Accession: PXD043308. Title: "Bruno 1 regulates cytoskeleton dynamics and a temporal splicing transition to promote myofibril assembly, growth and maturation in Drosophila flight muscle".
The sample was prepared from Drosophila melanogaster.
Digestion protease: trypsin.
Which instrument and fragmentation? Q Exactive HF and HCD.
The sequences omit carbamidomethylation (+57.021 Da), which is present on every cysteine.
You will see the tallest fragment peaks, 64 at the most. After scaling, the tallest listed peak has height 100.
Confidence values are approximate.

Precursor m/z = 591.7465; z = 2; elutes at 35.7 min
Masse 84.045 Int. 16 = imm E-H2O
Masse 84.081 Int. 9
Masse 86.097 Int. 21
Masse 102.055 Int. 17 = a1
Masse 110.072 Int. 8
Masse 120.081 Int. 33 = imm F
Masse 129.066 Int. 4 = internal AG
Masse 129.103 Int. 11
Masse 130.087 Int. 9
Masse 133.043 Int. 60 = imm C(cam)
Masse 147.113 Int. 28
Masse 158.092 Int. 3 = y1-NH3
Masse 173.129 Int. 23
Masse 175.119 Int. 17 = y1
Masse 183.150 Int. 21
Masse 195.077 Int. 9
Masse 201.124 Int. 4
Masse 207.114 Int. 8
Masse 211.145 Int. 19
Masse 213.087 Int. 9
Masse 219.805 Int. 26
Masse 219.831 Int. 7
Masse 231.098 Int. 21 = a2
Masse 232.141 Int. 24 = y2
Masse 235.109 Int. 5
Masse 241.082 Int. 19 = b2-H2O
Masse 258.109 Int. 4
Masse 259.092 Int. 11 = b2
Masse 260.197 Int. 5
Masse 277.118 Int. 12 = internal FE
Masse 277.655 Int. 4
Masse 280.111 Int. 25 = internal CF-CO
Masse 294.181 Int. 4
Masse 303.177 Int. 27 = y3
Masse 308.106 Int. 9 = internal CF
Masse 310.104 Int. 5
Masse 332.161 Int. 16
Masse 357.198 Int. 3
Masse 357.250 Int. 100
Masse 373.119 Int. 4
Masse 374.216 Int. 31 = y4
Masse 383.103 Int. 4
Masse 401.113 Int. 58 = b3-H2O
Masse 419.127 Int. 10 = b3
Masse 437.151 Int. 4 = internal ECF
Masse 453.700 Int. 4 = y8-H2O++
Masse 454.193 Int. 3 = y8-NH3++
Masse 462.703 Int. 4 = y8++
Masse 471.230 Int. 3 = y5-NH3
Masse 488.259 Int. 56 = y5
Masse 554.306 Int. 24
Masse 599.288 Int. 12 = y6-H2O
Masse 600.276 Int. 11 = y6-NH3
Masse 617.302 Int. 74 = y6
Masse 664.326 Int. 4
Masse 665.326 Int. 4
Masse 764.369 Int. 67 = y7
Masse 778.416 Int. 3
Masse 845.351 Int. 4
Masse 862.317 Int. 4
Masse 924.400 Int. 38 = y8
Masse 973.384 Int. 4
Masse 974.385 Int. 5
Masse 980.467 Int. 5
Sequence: EECFENAAGR
Assignment confidence: confident
Modifications: only the fixed ones; Theoretical neutral mass: 1181.4771 Da; Explained intensity: 61%; Bond coverage: 8 of 9; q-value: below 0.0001; Precursor neutral mass: 1181.478 Da; Order not shown by the fragments: none